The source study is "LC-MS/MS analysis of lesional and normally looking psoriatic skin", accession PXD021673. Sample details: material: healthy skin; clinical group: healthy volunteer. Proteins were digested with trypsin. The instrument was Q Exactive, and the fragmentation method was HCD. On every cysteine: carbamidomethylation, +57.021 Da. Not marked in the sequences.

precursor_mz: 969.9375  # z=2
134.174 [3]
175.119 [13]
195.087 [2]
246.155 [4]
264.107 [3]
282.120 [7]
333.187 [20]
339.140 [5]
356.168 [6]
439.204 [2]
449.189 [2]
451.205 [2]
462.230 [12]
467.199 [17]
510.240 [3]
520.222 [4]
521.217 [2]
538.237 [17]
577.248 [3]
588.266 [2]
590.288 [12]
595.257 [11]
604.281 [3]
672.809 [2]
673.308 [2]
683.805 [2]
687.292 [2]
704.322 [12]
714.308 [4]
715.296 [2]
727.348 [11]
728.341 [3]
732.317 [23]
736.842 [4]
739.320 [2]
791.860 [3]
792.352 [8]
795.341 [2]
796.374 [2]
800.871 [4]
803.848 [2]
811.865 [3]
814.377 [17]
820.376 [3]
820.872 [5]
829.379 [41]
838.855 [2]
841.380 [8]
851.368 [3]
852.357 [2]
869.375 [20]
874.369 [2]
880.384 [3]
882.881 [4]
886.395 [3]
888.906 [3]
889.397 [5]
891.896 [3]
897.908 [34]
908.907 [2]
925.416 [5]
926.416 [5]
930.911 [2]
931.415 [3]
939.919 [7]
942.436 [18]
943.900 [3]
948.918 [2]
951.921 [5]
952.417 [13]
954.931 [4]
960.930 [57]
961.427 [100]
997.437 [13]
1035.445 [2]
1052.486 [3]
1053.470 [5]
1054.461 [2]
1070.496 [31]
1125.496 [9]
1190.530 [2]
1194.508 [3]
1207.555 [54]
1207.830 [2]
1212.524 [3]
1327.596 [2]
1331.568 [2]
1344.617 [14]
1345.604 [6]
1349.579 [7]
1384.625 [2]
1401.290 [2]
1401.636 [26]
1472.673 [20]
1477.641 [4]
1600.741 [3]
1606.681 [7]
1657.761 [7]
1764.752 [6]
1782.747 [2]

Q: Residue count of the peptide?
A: Its length is 18 residues.

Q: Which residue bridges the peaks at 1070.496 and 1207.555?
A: Gap of 137.059 observed, consistent with residue mass 137.059 for histidine (H).

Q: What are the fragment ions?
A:
ion	m/z
precursor-17^2	961.427
precursor-18^2	960.930
y10	1207.555
y15^2	829.379
y16^2	897.908
y9	1070.496
y12	1401.636
b8	732.317
b9	869.375
y13	1472.673
y3	333.187
y8	942.436
y7	814.377
b5	467.199
b6	538.237
y11	1344.617
b10	997.437
y1	175.119
y5	590.288
y4	462.230
a8	704.322
y6	727.348
b7	595.257
b11	1125.496
y14-17^2	792.352
a9	841.380
b15	1606.681
y15	1657.761
b13	1349.579
b3	282.120
b17	1764.752
y17^2	926.416
y16-17^2	889.397
b4	339.140
y15-17^2	820.872
y9-17	1053.470
y8-17	925.416
y13^2	736.842
b14	1477.641
b6-18	520.222
y2	246.155
y14^2	800.871
b8-18	714.308
b17^2	882.881
b7-18	577.248
b3-18	264.107
b12	1212.524
y9-18	1052.486
b12-18	1194.508
a6	510.240
y15-18^2	820.376
y16-18^2	888.906
b9-18	851.368
y14	1600.741
y14-18^2	791.860
y10^2	604.281
b17-17^2	874.369
y10-17	1190.530
b8-17	715.296
GH internal	195.087
b13-18	1331.568
b15-17^2	795.341
a5	439.204
b14^2	739.320
b15^2	803.848
y11^2 M+1	673.308
b9-17	852.357
b5-18	449.189
y7-18	796.374
b16-17^2	838.855
y11-17	1327.596
y11^2	672.809

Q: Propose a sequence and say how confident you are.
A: SGHGQAGHHQQSHQESAR, probability 0.99

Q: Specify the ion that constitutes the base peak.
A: m/z 961.427 corresponds to precursor-17^2, i.e. the whole peptide after loss of ammonia.

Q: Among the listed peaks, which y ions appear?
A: y1, y2, y3, y4, y5, y6, y7, y8, y9, y10, y11, y12, y13, y14, y15, y16 and y17.